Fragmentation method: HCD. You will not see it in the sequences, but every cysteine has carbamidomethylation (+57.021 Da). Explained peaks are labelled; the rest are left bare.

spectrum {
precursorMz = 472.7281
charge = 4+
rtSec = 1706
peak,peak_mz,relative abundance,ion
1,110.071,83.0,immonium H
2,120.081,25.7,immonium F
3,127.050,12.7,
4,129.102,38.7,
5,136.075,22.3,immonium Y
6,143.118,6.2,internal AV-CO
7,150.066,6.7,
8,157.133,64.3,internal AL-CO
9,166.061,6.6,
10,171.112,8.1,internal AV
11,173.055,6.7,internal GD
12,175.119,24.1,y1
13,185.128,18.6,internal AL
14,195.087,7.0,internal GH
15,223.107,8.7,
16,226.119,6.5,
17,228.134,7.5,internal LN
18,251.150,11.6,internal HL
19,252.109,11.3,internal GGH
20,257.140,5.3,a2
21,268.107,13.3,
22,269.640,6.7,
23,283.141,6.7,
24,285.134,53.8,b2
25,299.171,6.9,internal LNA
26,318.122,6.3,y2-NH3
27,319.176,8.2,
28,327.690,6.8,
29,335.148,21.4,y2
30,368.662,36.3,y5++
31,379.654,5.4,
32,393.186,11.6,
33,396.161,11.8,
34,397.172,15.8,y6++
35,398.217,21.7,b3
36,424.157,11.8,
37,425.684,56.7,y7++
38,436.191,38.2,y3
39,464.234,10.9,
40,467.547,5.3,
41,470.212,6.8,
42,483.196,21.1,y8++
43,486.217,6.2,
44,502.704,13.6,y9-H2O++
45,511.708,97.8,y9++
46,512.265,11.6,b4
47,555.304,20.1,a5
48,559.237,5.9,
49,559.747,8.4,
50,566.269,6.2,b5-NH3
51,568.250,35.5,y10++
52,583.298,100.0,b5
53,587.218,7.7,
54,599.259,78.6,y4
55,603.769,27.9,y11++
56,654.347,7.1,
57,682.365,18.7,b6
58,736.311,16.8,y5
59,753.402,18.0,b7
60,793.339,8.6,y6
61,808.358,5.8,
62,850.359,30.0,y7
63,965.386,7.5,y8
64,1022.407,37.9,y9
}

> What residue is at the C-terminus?
Arginine, symbol R.

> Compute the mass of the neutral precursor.
1886.883 Da, calculated as (m/z − 1.00728) × 4.

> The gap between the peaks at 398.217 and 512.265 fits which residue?
The gap is 114.048, which matches asparagine (N), residue mass 114.043.

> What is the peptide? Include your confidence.
FHLNAVALGDGGHYTCR
Confidence in the match: very high, 99%

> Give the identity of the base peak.
The signal at m/z 583.298 is annotated b5: the first 5 residues (FHLNA), charge 1+.

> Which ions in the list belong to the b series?
b2, b3, b4, b5, b6 and b7.

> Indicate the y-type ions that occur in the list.
y1, y2, y3, y4, y5, y6, y7, y8, y9, y10 and y11.